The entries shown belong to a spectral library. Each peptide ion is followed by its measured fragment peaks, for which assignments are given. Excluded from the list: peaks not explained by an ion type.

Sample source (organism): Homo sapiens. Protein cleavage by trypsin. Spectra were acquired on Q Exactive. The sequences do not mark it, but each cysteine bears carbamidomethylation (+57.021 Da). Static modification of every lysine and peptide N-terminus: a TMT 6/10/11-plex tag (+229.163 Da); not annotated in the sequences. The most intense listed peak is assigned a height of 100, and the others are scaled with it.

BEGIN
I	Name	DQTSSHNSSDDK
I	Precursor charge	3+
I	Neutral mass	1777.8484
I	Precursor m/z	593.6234
m/z;intensité;attribution
110.071;100.00;imm. H
197.103;4.57;int(SH-CO)
202.082;2.26;int(NS)
203.066;1.20;int(SD)
207.087;2.68;int(SH-H2O)
225.098;3.10;int(SH)
230.170;32.08;tag ion
252.109;4.90;int(HN)
339.141;1.33;int(SHN)
345.196;15.72;b1
376.275;25.02;y1
434.212;1.69;b6-H2O²⁺
443.217;1.81;b6²⁺
445.260;5.09;a2
473.255;11.61;b2
473.290;1.34;y2-H2O
491.302;16.00;y2
500.237;2.86;b7²⁺
546.308;5.70;a3
556.292;4.05;b3-H2O
574.302;15.36;b3
606.328;8.89;y3
633.339;9.16;a4
643.323;9.02;b4-H2O
661.334;25.00;b4
675.352;1.06;y4-H2O
693.360;11.03;y4
720.371;20.17;a5
730.355;21.51;b5-H2O
748.366;31.59;b5
762.383;1.99;y5-H2O
780.391;13.01;y5
857.431;2.12;a6
876.424;1.33;y6-H2O
877.409;5.44;y6-NH3
885.425;1.51;b6
894.433;7.74;y6
END
Confidence: almost certain